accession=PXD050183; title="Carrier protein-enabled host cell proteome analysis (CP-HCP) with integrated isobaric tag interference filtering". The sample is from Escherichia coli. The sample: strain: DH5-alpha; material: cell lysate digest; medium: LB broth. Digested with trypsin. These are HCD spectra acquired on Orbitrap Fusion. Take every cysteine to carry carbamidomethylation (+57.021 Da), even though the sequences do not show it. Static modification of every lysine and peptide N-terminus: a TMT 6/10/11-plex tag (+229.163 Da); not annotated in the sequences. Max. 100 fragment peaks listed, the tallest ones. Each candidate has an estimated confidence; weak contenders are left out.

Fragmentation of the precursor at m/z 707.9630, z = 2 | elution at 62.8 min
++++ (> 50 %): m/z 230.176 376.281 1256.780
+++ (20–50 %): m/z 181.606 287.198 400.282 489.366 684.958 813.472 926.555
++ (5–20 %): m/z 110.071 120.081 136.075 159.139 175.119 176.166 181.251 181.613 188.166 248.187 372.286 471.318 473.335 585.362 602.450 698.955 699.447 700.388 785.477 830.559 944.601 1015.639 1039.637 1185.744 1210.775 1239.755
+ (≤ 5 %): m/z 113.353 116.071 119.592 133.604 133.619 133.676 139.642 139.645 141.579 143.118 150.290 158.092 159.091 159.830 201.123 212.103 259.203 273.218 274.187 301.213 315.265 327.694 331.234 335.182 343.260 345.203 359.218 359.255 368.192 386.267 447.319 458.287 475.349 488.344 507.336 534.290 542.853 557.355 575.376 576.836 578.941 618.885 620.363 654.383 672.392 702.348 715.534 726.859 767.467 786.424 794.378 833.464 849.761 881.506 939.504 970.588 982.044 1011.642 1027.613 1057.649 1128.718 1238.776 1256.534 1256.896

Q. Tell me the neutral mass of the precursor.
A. 1413.911 Da [(m/z − 1.00728) × 2].

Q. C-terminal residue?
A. Lysine, written K.

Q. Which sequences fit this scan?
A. GIANS(fo)ILIK, good

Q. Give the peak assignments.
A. [(376.281, "y1+"), (489.366, "y2+"), (602.450, "y3+"), (715.534, "y4+"), (830.559, "y5+"), (944.601, "y6+"), (1015.639, "y7+"), (1128.718, "y8+"), (287.198, "b1+"), (400.282, "b2+"), (471.318, "b3+"), (585.362, "b4+"), (700.388, "b5+"), (813.472, "b6+"), (926.555, "b7+"), (1039.637, "b8+"), (359.255, "y1-NH3+"), (259.203, "a1+"), (372.286, "a2+"), (672.392, "a5+"), (785.477, "a6+"), (1011.642, "a8+"), (698.955, "prec-H2O++"), (699.447, "prec-NH3++")]